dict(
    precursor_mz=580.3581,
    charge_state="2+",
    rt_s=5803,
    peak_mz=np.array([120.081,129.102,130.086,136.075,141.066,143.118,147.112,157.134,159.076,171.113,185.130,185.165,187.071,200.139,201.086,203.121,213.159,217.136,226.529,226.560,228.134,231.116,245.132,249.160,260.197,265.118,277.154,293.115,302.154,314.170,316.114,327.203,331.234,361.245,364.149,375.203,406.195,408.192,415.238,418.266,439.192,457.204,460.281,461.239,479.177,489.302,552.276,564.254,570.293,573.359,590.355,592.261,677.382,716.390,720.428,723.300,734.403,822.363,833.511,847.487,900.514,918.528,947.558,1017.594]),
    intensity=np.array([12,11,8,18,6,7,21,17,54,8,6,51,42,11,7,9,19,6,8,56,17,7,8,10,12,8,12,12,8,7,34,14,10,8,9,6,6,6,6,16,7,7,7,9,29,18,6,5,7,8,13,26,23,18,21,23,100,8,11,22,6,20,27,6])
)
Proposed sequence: VLNIFLEALK
Posterior probability: 0.99
Modified residues: none
Mass error: +0.3 ppm
Share of listed intensity explained: 25%
Protein's organism: Fervidobacterium changbaicum
Observed mass: 1158.702 Da
Residues the ladder does not order: V1-L2
Peaks accounted for: 185.17 = a(2), 947.56 = y(8), 720.43 = y(6), 147.11 = y(1), 213.16 = b(2), 327.20 = b(3), 260.20 = y(2), 120.08 = Imm-F, 129.10 = y(1)-H2O, 833.51 = y(7), 331.23 = y(3), 461.24 = internal FLEA, 573.36 = y(5), 130.09 = y(1)-NH3, 314.17 = internal LEA, 460.28 = y(4), 375.20 = internal NIF, 900.51 = b(8)

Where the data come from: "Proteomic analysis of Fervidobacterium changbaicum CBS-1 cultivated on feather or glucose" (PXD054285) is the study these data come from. The sample under study is from Fervidobacterium changbaicum. Experimental condition: strain: CBS-1; genome: CP026721. The proteins had been digested by trypsin. Spectra were acquired on Orbitrap Exploris 480.